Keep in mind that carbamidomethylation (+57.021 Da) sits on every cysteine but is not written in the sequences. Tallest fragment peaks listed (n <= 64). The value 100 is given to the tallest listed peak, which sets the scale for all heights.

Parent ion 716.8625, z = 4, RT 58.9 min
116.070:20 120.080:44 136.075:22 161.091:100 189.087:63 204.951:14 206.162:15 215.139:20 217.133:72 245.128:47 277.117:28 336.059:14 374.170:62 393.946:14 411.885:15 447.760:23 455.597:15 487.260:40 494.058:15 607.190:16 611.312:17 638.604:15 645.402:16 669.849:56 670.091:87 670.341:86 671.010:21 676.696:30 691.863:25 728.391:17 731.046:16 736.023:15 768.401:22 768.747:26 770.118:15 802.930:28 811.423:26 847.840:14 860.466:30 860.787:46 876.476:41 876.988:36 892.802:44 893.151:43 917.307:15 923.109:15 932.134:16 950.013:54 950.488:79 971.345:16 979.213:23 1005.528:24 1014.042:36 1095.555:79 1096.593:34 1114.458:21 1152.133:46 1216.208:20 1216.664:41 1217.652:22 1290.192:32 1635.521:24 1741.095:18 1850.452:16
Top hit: TSPFELYQFFVRQPDDSVERYLK (confidence 0.90)
Modified residues: none | Chemical formula: C133H194N32O39 | Error: +1.0 ppm | Explained intensity: 35% | Protein match: Tyrosine--tRNA ligase, mitochondrial (YARS2, Q9Y2Z4) | Residues: 297-319 | Neutral mass: 2863.421 Da
Explained peaks:
- 447.760: y7^2
- 611.312: y10^2
- 802.930: y13^2
- 876.476: y14^2
- 950.013: y15^2
- 1014.042: y16^2
- 1095.555: y17^2
- 768.401: y18^3
- 811.423: y19^3
- 892.802: y21^3
- 669.849: y21^4
- 189.087: b2
- 1005.528: y16-17^2
- 161.091: a2
- 487.260: internal PFEL
- 120.080: immonium F
- 136.075: immonium Y

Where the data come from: The sample analysed here came from Homo sapiens. Protease: trypsin. The experiment used HCD for fragmentation.